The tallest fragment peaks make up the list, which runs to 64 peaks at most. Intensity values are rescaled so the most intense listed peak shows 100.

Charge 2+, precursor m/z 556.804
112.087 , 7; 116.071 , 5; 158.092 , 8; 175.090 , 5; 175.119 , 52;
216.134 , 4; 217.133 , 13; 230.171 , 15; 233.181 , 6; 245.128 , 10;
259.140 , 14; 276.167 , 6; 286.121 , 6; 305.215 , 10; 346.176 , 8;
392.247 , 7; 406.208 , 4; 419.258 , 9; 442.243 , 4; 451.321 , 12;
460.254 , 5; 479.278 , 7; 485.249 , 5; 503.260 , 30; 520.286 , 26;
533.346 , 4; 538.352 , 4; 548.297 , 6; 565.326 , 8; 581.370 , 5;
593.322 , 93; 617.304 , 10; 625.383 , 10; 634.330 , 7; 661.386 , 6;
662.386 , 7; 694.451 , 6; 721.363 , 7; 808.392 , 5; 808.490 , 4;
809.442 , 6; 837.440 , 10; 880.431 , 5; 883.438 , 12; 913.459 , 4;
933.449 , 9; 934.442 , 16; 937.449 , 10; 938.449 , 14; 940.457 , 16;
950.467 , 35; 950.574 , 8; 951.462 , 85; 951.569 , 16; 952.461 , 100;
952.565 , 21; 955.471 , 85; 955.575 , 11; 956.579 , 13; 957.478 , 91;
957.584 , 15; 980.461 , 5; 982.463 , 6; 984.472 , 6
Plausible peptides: {"(+304.21)-SSNPFTR": "99%"}
Formula: C42[13C]7H78N12[15N]2O15
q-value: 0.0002
Protein match: Cytochrome c oxidase assembly protein COX11, mitochondrial (COX11, Q9Y6N1)
Annotated peaks: 175.12 = y1 | 276.17 = y2 | 520.29 = y4 | 634.33 = y5 | 721.36 = y6 | 392.25 = b1 | 479.28 = b2 | 593.32 = b3 | 837.44 = b5 | 158.09 = y1-17 | 259.14 = y2-17 | 406.21 = y3-17 | 503.26 = y4-17 | 617.30 = y5-17 | 565.33 = a3 | 809.44 = a5 | 548.30 = p-17^2 | 346.18 = int PFT | 112.09 = R-17 immonium | 305.22 = whole tag

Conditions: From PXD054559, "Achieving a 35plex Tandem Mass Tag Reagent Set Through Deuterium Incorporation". The origin of the sample is Homo sapiens. Conditions of this sample: material: cells. The digestion used trypsin. Method used for fragmentation: HCD.